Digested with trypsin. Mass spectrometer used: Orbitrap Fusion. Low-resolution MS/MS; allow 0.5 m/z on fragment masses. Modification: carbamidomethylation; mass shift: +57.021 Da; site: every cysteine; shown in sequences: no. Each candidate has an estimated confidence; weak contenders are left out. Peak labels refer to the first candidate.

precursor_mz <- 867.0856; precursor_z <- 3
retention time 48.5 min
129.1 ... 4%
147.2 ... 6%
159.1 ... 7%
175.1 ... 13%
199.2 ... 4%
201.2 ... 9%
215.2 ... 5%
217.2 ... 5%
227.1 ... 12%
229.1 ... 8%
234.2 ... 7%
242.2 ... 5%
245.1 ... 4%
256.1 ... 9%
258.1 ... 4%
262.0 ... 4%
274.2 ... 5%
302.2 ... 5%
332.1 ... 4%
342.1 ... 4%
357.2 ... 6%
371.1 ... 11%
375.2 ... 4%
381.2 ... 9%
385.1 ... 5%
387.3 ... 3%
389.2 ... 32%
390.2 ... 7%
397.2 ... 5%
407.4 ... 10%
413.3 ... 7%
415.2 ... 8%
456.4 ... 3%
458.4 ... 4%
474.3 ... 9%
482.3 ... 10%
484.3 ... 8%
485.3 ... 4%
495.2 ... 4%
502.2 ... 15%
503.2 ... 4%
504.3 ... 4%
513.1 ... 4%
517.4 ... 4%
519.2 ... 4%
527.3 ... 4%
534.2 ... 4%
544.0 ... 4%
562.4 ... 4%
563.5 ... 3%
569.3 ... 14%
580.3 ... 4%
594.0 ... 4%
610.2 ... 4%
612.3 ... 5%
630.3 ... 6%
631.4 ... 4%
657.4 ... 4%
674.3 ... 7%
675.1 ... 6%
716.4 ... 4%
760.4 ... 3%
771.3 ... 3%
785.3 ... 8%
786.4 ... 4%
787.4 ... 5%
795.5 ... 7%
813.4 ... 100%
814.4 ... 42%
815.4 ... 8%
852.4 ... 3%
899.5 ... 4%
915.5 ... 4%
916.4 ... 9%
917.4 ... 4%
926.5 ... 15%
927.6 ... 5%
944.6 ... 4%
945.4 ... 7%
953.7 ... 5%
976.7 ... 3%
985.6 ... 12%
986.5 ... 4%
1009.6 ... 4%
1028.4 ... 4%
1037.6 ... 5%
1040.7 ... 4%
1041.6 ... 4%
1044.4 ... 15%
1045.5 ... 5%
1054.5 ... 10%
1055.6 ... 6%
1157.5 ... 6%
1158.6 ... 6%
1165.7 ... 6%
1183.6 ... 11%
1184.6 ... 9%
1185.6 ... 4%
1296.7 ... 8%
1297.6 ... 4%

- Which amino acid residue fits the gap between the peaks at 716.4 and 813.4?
  Between the peaks lies a gap of 97.0, matching proline (P), for which the residue mass is 97.1.

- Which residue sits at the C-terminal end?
  Lysine, i.e. K.

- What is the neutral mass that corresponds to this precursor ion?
  Result 2598.235 Da; calc: (m/z − 1.00728) × 3.

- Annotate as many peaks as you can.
  129.1 is y(1)-H2O, 159.1 is immonium W, 175.1 is b(2), 217.2 is y(2)-NH3, 234.2 is y(2), 256.1 is b(3)-H2O, 274.2 is b(3), 371.1 is b(4)-H2O, 381.2 is y(3), 389.2 is b(4), 390.2 is b(4) isotope, 407.4 is y(7)++, 474.3 is a(5), 482.3 is y(4), 484.3 is b(5)-H2O, 502.2 is b(5), 503.2 is b(5) isotope, 569.3 is y(5), 612.3 is b(6)-H2O, 630.3 is b(6), 716.4 is y(6), 813.4 is y(7), 814.4 is y(7) isotope, 926.5 is y(8), 927.6 is y(8) isotope, 985.6 is y(16)++, 1037.6 is y(9)-NH3, 1054.5 is y(9), 1055.6 is y(9) isotope, 1183.6 is y(10), 1184.6 is y(10) isotope, 1296.7 is y(11), 1297.6 is y(11) isotope

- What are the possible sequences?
  1. SSVDIQPEWNM[Oxidation]LEQIPFSTFSK: 95%

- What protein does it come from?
  Eukaryotic translation initiation factor 3 subunit D (TIF3D1, P56820), residues 183 to 204; number of other genes with the same peptide: 4.

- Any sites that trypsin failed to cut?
  Missed cleavages: none.

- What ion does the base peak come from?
  m/z 813.4 is assigned as y(7), that is, the last 7 residues (PFSTFSK), charge 1+.